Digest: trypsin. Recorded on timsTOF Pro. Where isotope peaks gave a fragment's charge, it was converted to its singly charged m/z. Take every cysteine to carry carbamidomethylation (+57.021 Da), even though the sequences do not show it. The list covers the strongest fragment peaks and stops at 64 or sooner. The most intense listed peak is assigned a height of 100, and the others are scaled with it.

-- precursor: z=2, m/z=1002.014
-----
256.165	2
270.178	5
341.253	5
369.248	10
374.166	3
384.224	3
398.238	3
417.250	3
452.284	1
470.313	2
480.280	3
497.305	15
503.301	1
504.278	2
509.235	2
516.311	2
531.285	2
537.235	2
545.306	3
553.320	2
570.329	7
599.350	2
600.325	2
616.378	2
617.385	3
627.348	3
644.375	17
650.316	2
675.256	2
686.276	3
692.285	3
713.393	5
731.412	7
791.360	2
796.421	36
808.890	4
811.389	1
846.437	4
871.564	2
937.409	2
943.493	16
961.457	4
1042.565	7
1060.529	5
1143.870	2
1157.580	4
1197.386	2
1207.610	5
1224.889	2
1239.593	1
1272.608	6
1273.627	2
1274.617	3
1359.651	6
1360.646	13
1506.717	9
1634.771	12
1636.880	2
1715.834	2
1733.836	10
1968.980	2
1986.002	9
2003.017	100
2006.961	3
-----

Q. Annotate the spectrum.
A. 570.329 (y4+); 796.421 (y6+); 943.493 (y7+); 1042.565 (y8+); 1157.580 (y9+); 1272.608 (y10+); 1359.651 (y11+); 1506.717 (y12+); 1634.771 (y13+); 1733.836 (y14+); 270.178 (b3+); 369.248 (b4+); 497.305 (b5+); 644.375 (b6+); 731.412 (b7+); 846.437 (b8+); 961.457 (b9+); 1060.529 (b10+); 1207.610 (b11+); 808.890 (y13-H2O++); 1715.834 (y14-H2O+); 480.280 (b5-NH3+); 627.348 (b6-NH3+); 713.393 (b7-H2O+); 341.253 (a4+); 616.378 (a6+); 2003.017 (parent+); 256.165 (internal GVV); 384.224 (internal GVVQ); 537.235 (internal PEFY); 650.316 (internal PEFYL)

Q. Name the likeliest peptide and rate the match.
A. IGVVQFSN(deam)DVFPEFYLK 99%

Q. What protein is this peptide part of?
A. Collagen alpha-3(VI) chain (Col6a3, E9PWQ3), residues 1472 to 1488.